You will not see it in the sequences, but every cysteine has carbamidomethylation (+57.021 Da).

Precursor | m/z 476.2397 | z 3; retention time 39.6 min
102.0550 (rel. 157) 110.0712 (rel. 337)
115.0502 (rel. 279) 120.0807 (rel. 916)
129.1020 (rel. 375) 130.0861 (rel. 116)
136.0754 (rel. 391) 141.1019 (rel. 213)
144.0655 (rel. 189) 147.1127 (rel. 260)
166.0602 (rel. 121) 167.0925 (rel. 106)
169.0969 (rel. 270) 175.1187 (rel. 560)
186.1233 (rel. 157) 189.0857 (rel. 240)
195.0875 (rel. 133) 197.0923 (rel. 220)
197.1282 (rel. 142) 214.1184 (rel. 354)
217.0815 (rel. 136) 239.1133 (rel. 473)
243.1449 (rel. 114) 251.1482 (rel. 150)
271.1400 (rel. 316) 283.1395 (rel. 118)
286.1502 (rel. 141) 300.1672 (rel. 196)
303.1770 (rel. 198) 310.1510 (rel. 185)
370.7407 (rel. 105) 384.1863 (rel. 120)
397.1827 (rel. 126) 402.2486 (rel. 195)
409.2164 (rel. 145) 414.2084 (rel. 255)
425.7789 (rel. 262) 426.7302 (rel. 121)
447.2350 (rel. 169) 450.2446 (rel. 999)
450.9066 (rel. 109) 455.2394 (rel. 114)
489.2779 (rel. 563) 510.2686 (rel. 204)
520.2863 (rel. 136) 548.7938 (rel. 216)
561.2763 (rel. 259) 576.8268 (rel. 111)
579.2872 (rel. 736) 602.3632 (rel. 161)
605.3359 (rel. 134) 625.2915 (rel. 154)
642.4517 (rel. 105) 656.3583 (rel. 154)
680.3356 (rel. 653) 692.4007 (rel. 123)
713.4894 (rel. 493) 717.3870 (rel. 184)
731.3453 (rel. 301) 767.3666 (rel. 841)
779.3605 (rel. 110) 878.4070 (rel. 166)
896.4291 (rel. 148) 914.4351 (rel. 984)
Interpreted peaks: 450.24 = y3; 914.44 = y7; 120.08 = Imm-F; 767.37 = y6; 579.29 = y4; 680.34 = y5; 175.12 = y1; 214.12 = b2; 271.14 = b3; 561.28 = y4-H2O; 414.21 = NGK[+114.0429] internal; 189.09 = ST internal; 197.09 = b2-NH3; 303.18 = y2; 300.17 = GK[+114.0429] internal; 447.24 = GK[+114.0429]F internal; 186.12 = a2; 102.06 = Imm-E; 896.43 = y7-H2O; 286.15 = y2-NH3; 384.19 = y6(2+); 243.14 = a3
Top hit: VNGK[+114.0429]FSTEFQR
Confidence: very strong, 99%
Not ruled out: none in contention
Elemental formula: C62H95N19O20
Precursor mass error: -2.0 ppm
Explained intensity: 51%
Backbone bonds with an ion: 9 of 10
Organism: Mus musculus
Neutral mass: 1425.697 Da
Probably co-isolated: THAVLVALK, 2+, precursor 476.30. Ions: 147.11 = y1; 239.11 = b2; 310.15 = b3; 409.22 = b4; 642.45 = y6; 713.49 = y7

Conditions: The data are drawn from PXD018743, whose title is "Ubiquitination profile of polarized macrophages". Material from Mus musculus was analysed. Conditions of this sample: material: macrophages; treatment: interleukin-4; extract: K-ε-GG ubiquitin remnant peptide enrichment. Protease used: trypsin. The instrument in this experiment was Q Exactive; ions were fragmented by HCD.